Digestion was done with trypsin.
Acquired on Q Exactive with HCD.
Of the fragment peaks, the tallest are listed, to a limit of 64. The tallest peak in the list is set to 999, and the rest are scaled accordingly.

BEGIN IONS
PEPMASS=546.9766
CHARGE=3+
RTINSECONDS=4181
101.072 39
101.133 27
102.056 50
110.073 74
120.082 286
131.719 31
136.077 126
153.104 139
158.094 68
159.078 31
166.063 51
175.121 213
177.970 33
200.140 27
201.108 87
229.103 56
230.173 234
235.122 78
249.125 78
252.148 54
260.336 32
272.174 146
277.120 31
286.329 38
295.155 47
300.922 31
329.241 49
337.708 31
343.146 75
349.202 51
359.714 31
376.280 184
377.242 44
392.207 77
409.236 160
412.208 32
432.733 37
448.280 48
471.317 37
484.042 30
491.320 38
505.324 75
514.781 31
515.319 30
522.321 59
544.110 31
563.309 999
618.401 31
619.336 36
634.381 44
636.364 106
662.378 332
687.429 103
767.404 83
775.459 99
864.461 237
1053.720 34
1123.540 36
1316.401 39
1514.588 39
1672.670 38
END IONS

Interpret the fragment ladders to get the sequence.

Precursor (3+) at m/z 546.9766: neutral mass 1637.908 Da.

Reading from the C-terminal end, the y series starts at water plus a proton (19.018):
y1 175.121: +156.103 = R
y3 409.236: +234.115 = perhaps A + Y, or F + S, or H + P (order unknown)
y4 522.321: +113.085 = L/I
y5 636.364: +114.043 = N
y6 767.404: +131.040 = M
y7 864.461: +97.057 = P
From the last y ion up to MH+: 774.45 = unidentified residues

The b series is read from the N-terminus and starts from a proton (1.007):
b1 377.242: +376.235 = F with the terminal +229.16
b2 448.280: +71.038 = A
b3 563.309: +115.029 = D
b4 662.378: +99.069 = V
b5 775.459: +113.081 = L/I

The steps fix [+229.1629]-FADVLPMNL[234.115]R, where a mass stands for residues that they leave open. Read L as L or I.

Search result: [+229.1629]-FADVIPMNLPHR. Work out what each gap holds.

PH accounts for the 234.115 gap (calc. 234.112).
The whole peptide comes to 1637.891 Da, against 1637.908 measured.

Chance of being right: 0.99
Assigned peaks: b3 563.309, b4 662.378, F immonium 120.082, y7 864.461, tag ion 230.173, y1 175.121, y3 409.236, y5 636.364, b5 775.459, PM-CO internal 201.108, y6 767.404, PH internal 235.122, y3-NH3 392.207, PMN internal 343.146, H immonium 110.073, y1-NH3 158.094, y4 522.321, PM internal 229.103, b2 448.280, y2-NH3 295.155, b1 377.242, a4 634.381, y7 2+ 432.733, y5-NH3 619.336